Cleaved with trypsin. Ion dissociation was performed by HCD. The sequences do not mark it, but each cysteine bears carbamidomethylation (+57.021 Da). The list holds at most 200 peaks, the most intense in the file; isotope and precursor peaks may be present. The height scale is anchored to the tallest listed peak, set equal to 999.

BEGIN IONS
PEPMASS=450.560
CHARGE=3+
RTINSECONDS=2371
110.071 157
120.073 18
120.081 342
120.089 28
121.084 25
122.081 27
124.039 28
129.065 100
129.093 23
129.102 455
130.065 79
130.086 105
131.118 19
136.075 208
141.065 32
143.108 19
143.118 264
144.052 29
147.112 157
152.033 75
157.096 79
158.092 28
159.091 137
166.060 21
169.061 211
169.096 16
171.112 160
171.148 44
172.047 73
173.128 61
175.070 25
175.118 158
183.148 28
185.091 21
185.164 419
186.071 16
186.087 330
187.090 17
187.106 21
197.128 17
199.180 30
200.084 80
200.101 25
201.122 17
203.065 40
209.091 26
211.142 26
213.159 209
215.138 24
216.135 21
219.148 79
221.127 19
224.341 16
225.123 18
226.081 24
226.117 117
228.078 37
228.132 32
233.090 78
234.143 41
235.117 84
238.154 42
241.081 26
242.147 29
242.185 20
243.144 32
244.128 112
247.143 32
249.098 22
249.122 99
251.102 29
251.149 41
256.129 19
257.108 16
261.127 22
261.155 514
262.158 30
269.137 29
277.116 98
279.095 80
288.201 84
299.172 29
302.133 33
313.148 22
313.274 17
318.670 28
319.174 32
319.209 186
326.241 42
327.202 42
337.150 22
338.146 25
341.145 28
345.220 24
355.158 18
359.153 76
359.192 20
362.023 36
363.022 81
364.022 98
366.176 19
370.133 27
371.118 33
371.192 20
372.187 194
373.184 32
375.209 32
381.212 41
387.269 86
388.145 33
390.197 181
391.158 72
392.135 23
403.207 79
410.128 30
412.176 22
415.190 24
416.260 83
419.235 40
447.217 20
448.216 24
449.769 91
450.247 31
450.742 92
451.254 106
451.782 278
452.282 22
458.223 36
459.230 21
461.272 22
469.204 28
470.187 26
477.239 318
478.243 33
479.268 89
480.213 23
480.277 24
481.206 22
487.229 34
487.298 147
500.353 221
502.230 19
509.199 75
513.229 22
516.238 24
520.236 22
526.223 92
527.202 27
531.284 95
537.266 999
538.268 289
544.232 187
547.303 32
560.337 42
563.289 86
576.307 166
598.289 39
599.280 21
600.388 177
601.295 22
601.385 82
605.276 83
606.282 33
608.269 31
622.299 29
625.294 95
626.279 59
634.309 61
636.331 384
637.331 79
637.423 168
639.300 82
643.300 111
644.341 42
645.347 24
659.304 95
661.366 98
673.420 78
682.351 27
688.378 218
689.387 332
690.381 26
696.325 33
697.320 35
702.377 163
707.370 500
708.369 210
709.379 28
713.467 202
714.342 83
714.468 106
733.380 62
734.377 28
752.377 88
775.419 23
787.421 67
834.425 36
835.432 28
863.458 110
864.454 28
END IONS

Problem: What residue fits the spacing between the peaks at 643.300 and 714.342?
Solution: gap=71.042; residue=alanine (A); residue mass=71.037

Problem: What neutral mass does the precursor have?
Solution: Using (m/z − 1.00728) × 3, the mass is 1348.658 Da.

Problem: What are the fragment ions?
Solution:
147.112: y1 +K
261.155: y2 +N
390.197: y3 +E
537.266: y4 +F
269.137: y4++
636.331: y5 +V
318.670: y5++
707.370: y6 +A
863.458: y8 +GV
186.087: b2 +GQ
388.145: b4 +SD
544.232: b6 +VG
643.300: b7 +V
714.342: b8 +A
129.102: y1-H2O
130.086: y1-NH3
243.144: y2-H2O
244.128: y2-NH3
372.187: y3-H2O
520.236: y4-NH3
169.061: b2-NH3
370.133: b4-H2O
371.118: b4-NH3
469.204: b5-H2O
470.187: b5-NH3
526.223: b6-H2O
527.202: b6-NH3
625.294: b7-H2O
626.279: b7-NH3
696.325: b8-H2O
158.092: a2
516.238: a6
228.132: int(GVA)
302.133: int(SDV)
327.202: int(VGVA)
359.153: int(SDVG)
371.192: int(DVGV)
391.158: int(FEN)
120.081: imm. F
121.084: imm. F 13C
187.090: b2 13C
262.158: y2 13C
538.268: y4 13C
637.331: y5 13C
708.369: y6 13C
709.379: y6 13C2
864.454: y8 13C

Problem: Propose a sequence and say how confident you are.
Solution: GQSDVGVAVFENK
How sure: very strong
Also possible: -